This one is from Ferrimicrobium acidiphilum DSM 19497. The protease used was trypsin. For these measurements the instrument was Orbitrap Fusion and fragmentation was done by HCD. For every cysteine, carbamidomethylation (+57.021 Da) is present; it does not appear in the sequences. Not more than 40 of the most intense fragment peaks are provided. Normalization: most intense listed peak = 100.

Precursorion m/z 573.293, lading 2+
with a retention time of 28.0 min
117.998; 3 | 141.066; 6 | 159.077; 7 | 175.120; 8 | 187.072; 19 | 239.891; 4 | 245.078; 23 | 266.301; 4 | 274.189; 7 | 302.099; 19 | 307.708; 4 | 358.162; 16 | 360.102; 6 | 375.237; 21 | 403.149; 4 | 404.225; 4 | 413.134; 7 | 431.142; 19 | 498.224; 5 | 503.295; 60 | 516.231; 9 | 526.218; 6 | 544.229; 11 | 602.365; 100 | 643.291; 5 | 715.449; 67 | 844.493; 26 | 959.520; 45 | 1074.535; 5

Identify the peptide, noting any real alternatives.
ADDELVQTVR
Certainty: very strong, 99%

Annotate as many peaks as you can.
y5 = 602.37 | y6 = 715.45 | y4 = 503.30 | y8 = 959.52 | y7 = 844.49 | internal DE = 245.08 | y3 = 375.24 | b3 = 302.10 | b4 = 431.14 | b2 = 187.07 | internal DEL = 358.16 | b5 = 544.23 | a5 = 516.23 | y1 = 175.12 | b4-H2O = 413.13 | a2 = 159.08 | y2 = 274.19 | b5-H2O = 526.22 | b6 = 643.29 | a4 = 403.15

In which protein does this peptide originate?
Acetyl-coenzyme A synthetase (acsA3, A0A0D8FSF9), residues 568 to 577.

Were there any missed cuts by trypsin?
No.